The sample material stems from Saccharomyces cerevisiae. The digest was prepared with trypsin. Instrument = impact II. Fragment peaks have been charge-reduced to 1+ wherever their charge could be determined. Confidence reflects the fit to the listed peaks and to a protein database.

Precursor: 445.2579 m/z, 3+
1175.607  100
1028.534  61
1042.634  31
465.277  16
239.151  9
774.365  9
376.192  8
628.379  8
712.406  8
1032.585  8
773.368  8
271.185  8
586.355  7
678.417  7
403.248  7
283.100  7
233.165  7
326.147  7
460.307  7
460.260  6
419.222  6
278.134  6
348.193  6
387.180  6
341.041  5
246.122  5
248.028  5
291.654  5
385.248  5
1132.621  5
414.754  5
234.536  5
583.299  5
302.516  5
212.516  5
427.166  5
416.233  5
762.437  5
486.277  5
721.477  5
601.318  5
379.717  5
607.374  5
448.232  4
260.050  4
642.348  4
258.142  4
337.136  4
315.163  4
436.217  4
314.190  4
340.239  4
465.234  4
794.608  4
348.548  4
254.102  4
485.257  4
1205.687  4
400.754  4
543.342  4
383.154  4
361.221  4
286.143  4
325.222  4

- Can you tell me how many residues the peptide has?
  It has 11 residues.

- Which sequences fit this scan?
  QYLTVTSPLRR (confidence 99%)

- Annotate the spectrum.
  - 271.185: y(4)^2
- 628.379: y(5) +S
- 414.754: y(7)^2 +VT
- 465.277: y(8)^2 +T
- 1042.634: y(9) +L
- 1205.687: y(10) +Y
- 314.190: y(2)-NH3
- 712.406: y(6)-NH3

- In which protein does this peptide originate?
  Exoribonuclease II, mitochondrial (DSS1, P39112), residues 828 to 838.